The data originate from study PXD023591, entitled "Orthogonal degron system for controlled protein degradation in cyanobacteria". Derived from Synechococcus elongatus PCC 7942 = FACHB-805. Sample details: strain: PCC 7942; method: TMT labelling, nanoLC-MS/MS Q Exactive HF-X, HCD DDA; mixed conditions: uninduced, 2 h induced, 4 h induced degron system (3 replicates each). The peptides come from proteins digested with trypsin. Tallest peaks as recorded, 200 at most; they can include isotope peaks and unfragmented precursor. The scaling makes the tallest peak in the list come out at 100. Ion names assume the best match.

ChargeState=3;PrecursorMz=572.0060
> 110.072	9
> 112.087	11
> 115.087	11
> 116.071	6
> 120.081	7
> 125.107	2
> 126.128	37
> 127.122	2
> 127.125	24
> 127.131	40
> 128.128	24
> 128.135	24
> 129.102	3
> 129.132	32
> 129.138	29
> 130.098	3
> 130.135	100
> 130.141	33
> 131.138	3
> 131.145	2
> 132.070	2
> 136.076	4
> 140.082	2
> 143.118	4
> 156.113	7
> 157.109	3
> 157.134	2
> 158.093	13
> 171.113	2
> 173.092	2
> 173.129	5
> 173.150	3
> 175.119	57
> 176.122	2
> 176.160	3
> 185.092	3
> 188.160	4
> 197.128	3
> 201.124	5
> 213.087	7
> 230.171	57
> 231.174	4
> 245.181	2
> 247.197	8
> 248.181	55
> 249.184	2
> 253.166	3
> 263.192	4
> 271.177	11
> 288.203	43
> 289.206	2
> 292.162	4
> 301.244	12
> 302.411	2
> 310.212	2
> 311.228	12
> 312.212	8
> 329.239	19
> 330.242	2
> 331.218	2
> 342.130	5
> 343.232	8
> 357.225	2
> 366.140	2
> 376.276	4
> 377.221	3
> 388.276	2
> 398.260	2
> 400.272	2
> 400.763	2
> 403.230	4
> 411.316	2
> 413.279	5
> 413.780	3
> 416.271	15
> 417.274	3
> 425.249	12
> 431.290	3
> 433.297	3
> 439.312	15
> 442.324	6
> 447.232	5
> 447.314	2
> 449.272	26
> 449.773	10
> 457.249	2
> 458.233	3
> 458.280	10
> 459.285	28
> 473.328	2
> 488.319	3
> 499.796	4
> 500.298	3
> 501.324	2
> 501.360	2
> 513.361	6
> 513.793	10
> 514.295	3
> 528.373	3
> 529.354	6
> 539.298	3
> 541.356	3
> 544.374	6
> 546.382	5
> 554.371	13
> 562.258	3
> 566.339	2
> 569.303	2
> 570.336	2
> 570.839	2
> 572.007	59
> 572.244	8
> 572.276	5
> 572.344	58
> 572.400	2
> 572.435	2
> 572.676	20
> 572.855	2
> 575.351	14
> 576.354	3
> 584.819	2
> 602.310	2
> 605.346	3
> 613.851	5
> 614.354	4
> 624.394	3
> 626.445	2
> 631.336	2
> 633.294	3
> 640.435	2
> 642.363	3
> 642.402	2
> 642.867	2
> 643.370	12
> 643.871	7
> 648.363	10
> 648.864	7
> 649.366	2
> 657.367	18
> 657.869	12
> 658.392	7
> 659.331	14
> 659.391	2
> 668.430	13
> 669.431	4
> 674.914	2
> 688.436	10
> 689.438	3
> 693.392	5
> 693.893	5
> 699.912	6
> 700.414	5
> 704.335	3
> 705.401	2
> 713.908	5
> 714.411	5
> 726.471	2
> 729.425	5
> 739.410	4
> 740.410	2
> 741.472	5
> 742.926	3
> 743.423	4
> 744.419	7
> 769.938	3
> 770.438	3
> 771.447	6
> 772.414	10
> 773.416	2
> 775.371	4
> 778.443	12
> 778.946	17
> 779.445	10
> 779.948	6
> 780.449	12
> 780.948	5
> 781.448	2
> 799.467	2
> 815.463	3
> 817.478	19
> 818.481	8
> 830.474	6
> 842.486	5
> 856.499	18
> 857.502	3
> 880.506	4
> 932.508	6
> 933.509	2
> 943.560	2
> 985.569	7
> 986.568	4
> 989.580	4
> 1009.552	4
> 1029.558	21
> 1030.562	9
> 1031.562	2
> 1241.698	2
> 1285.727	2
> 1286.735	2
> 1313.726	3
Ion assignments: 175.119 y1 | 288.203 y2 | 488.319 y4 | 575.351 y5 | 688.436 y6 | 817.478 y7 | 932.508 y8 | 1029.558 y9 | 693.392 y12^2+ | 329.239 b1 | 416.271 b2 | 529.354 b3 | 343.232 b4^2+ | 449.272 b6^2+ | 513.793 b7^2+ | 570.336 b8^2+ | 613.851 b9^2+ | 1313.726 b10 | 657.367 b10^2+ | 713.908 b11^2+ | 157.109 y1-H2O | 158.093 y1-NH3 | 271.177 y2-NH3 | 799.467 y7-H2O | 584.819 y10-NH3^2+ | 398.260 b2-H2O | 668.430 b4-NH3 | 880.506 b6-NH3 | 1009.552 b7-NH3 | 648.363 b10-H2O^2+ | 705.401 b11-NH3^2+ | 301.244 a1 | 388.276 a2 | 501.360 a3 | 1285.727 a10 | 572.007 precursor^3+ | 857.502 precursor^2+ | 342.130 internal PDE | 357.225 internal SIR | 112.087 immonium R-NH3 | 230.171 cleaved tag | 126.128 reporter | 127.122 reporter | 127.125 reporter | 127.131 reporter | 128.128 reporter | 128.135 reporter | 129.132 reporter | 129.138 reporter | 130.135 reporter | 130.141 reporter | 131.138 reporter | 131.145 reporter | 176.122 y1 13C | 231.174 cleaved tag 13C | 289.206 y2 13C | 330.242 b1 13C | 417.274 b2 13C | 449.773 b6^2+ 13C | 514.295 b7^2+ 13C | 570.839 b8^2+ 13C | 572.344 precursor^3+ 13C | 572.676 precursor^3+ 13C2 | 576.354 y5 13C | 614.354 b9^2+ 13C | 648.864 b10-H2O^2+ 13C | 649.366 b10-H2O^2+ 13C2 | 657.869 b10^2+ 13C | 669.431 b4-NH3 13C | 689.438 y6 13C | 693.893 y12^2+ 13C | 714.411 b11^2+ 13C | 818.481 y7 13C | 933.509 y8 13C | 1030.562 y9 13C | 1031.562 y9 13C2 | 1286.735 a10 13C
Peptide call: (tmt)-VSIRPDEISSIIR - 99%
Modified residues: a TMT 6/10/11-plex tag on the N-terminus
Theoretical neutral mass: 1712.9988 Da
Precursor mass error: -1.5 ppm
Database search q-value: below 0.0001
Order not shown by the fragments: none